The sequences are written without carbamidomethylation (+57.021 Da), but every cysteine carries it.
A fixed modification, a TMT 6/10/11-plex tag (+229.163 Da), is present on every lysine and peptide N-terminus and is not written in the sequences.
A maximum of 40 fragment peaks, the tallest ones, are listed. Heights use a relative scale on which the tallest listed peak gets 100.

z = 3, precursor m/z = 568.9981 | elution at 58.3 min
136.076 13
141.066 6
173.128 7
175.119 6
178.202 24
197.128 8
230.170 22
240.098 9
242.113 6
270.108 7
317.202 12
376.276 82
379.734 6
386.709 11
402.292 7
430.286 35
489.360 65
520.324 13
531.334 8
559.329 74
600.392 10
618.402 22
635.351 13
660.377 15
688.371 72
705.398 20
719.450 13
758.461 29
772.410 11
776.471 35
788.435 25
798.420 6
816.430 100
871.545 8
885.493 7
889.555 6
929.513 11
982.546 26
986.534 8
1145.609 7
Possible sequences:
1. SIEEQLGTEIK, probability 99%
PTMs: only the fixed ones | Precursor error: +0.8 ppm | Share of listed intensity explained: 78% | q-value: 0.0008 | From protein: Probable ATP-dependent RNA helicase DDX6 (Ddx6, P54823) | Location: 448-458 | Stretches of unproven order: none
Labelled peaks:
- cleaved tag, 230.170
- b1, 317.202
- y1, 376.276
- y5-H2O 2+, 379.734
- a2, 402.292
- b2, 430.286
- y2, 489.360
- a3, 531.334
- b3, 559.329
- y3-H2O, 600.392
- y3, 618.402
- a4, 660.377
- b4, 688.371
- y4, 719.450
- y5-H2O, 758.461
- y5, 776.471
- a5, 788.435
- b5-H2O, 798.420
- b5, 816.430
- y6-H2O, 871.545
- y6, 889.555
- b6, 929.513
- b7, 986.534

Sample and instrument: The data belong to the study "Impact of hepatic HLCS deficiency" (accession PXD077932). Sample from Mus musculus. Recorded for this sample: run type: fraction series; material: liver; genotype: Hlcs floxed; time: 24 h fasted; tmt mix: eGFP-injected control and iCre-injected Hlcs liver knockout; fraction: 14. The proteins were cleaved with trypsin. MS instrument: Orbitrap Fusion Lumos | fragmentation: HCD.